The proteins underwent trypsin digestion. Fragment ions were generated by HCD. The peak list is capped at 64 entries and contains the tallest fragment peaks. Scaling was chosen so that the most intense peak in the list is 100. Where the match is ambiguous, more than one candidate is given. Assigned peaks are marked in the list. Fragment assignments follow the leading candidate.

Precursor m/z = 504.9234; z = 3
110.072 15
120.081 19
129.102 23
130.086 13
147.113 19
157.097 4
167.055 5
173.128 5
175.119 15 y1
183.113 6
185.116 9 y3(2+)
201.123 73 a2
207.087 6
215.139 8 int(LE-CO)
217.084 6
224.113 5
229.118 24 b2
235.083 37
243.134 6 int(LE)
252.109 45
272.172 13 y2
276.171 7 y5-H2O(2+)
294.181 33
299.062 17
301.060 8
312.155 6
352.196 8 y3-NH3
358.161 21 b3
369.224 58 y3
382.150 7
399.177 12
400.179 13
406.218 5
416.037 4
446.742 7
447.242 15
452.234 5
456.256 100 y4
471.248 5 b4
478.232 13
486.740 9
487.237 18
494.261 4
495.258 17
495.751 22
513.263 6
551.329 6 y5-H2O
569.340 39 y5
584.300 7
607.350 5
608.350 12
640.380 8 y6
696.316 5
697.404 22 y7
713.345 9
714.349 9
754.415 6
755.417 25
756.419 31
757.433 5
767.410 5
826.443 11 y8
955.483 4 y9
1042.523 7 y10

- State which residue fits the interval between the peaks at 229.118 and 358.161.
  A residue mass of 129.043, that of glutamate (E), matches the observed gap of 129.043.

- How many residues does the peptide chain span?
  14 residues.

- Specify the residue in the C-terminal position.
  Arginine [R].

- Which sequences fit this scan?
  1. DLELSEEGALSPPR [0.99]